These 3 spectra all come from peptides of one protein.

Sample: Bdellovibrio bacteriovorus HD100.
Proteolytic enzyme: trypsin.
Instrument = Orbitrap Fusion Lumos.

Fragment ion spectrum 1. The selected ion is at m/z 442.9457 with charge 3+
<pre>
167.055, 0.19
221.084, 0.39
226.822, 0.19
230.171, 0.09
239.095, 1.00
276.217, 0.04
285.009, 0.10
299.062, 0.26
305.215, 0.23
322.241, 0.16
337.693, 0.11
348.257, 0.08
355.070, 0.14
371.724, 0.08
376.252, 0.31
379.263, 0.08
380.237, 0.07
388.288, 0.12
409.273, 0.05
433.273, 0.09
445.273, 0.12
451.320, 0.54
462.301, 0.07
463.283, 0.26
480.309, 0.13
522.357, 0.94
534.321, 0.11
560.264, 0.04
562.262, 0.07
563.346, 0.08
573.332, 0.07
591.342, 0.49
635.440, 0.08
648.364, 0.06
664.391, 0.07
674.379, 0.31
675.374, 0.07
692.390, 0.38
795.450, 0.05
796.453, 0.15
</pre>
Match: (+304.21)-ASQTIAK(+304.21)
How sure: 99%
Matched peaks: 451.320 -> y1 | 522.357 -> y2 | 635.440 -> y3 | 376.252 -> b1 | 463.283 -> b2 | 591.342 -> b3 | 692.390 -> b4 | 445.273 -> b2-H2O | 573.332 -> b3-H2O | 674.379 -> b4-H2O | 348.257 -> a1 | 563.346 -> a3 | 664.391 -> a4 | 305.215 -> intact tag

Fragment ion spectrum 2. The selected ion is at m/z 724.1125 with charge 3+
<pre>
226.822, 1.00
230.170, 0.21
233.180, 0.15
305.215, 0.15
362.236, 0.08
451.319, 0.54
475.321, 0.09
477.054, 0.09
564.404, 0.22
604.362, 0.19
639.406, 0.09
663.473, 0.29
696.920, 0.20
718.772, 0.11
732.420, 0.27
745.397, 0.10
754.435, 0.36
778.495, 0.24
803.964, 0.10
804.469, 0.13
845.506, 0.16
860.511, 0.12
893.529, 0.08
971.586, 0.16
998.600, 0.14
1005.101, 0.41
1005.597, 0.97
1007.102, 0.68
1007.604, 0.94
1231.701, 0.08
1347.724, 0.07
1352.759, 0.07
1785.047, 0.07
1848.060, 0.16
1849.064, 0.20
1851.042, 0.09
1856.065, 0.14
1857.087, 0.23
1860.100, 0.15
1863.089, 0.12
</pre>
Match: (+304.21)-GLEQIK(+304.21)DDVLK(+304.21)
How sure: 99%
Matched peaks: 451.319 -> y1 | 564.404 -> y2 | 663.473 -> y3 | 778.495 -> y4 | 893.529 -> y5 | 362.236 -> b1 | 475.321 -> b2 | 604.362 -> b3 | 732.420 -> b4 | 845.506 -> b5 | 639.406 -> b6^2 | 696.920 -> b7^2 | 754.435 -> b8^2 | 803.964 -> b9^2 | 860.511 -> b10^2 | 305.215 -> intact tag | 804.469 -> b9^2+i

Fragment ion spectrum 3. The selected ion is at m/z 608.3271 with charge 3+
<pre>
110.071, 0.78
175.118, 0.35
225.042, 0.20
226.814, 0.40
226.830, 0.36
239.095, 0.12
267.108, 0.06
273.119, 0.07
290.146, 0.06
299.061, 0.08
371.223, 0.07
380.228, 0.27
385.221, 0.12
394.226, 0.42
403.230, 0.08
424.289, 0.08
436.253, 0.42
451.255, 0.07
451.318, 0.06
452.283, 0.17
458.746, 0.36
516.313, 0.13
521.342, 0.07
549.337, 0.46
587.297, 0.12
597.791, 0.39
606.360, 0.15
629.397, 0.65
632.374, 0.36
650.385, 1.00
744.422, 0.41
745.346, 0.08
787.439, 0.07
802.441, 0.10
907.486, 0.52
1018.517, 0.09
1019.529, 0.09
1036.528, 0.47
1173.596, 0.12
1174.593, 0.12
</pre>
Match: (+304.21)-MLTHEYDLLIDR
How sure: 99%
Matched peaks: 175.118 -> y1 | 290.146 -> y2 | 403.230 -> y3 | 516.313 -> y4 | 629.397 -> y5 | 744.422 -> y6 | 907.486 -> y7 | 1036.528 -> y8 | 1173.596 -> y9 | 587.297 -> y9^2 | 436.253 -> b1 | 549.337 -> b2 | 650.385 -> b3 | 787.439 -> b4 | 394.226 -> b4^2 | 458.746 -> b5^2 | 597.791 -> b7^2 | 273.119 -> y2-NH3 | 385.221 -> y3-H2O | 1018.517 -> y8-H2O | 632.374 -> b3-H2O | 521.342 -> a2 | 267.108 -> int HE | 110.071 -> imm H | 1019.529 -> y8-H2O+i | 1174.593 -> y9+i

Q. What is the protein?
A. Nicotinate-nucleotide adenylyltransferase (Bd2547, Q6MK64).

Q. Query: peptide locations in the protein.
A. ASQTIAK (44-50), MLTHEYDLLIDR (81-92), GLEQIKDDVLK (266-276).

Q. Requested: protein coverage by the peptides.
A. Sequence coverage is 6% (30 of 468 residues).